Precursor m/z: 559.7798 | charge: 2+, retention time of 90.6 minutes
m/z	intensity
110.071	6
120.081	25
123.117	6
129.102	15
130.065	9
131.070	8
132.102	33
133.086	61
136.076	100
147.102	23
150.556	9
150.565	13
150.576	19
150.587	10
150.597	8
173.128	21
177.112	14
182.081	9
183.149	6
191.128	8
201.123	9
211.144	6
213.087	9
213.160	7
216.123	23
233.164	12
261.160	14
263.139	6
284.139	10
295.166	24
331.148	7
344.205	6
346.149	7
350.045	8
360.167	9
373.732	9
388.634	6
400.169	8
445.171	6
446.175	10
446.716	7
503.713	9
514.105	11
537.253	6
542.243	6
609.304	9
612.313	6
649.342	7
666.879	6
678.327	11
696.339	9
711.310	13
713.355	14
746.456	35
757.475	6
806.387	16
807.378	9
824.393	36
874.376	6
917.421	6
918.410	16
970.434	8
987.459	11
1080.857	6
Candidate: IPDPWSQYL
Match probability: 0.99
Modifications: none
Explained intensity: 32%
Backbone bonds with an ion: 5 of 8
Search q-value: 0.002
Protein: Trafficking protein particle complex subunit 8 (TRAPPC8, Q9Y2L5)
Location: 241-249
Organism: Homo sapiens
Order not shown by the fragments: I1-P2, D3-W5
Annotation: 136.076 Imm-Y; 824.393 b7; 132.102 y1; 295.166 y2; 806.387 b7-H2O; 711.310 internal PDPWSQ; 987.459 b8; 678.327 b6-H2O; 696.339 b6; 609.304 b5; 970.434 b8-NH3; 183.149 a2; 211.144 b2

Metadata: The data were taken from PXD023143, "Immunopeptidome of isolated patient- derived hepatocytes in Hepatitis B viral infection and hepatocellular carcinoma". Sample origin: Homo sapiens. Protease digestion: not performed. These are HCD spectra acquired on Orbitrap Fusion Lumos.